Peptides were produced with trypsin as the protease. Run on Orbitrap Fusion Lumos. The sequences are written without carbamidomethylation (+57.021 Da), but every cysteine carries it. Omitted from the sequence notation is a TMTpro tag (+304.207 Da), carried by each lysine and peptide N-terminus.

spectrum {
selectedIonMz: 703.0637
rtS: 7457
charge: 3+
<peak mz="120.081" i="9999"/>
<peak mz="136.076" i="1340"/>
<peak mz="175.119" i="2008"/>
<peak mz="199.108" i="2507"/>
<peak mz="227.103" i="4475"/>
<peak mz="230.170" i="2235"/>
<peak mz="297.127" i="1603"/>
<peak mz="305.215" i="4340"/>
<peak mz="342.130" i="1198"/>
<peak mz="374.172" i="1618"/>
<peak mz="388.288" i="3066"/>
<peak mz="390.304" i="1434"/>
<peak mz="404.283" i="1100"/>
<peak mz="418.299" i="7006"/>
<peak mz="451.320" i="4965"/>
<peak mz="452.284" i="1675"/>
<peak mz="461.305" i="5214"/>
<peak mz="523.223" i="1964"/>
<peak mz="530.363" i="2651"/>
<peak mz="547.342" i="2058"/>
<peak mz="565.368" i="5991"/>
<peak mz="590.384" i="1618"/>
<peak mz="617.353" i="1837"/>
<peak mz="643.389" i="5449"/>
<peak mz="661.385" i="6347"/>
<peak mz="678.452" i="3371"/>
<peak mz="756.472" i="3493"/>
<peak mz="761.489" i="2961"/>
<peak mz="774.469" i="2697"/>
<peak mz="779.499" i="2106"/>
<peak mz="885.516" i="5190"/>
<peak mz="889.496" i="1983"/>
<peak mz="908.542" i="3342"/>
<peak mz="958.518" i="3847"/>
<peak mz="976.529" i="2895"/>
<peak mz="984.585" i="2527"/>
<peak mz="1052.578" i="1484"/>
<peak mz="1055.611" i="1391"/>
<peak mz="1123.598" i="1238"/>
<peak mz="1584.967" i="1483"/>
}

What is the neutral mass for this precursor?
2106.169 Da, i.e. (m/z − 1.00728) × 3.

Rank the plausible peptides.
* LENIDSFVELGQVALR - 0.99

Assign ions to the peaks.
ion	m/z
F immonium	120.08
y1	175.12
tag ion	305.22
a1	390.30
b1	418.30
b2	547.34
y6	643.39
b3	661.39
y7	756.47
b4	774.47
y8	885.52
b5	889.50
b6-H2O	958.52
b6	976.53
y9	984.59
b7	1123.60

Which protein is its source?
Nicastrin (Ncstn, P57716), residues 355 to 370.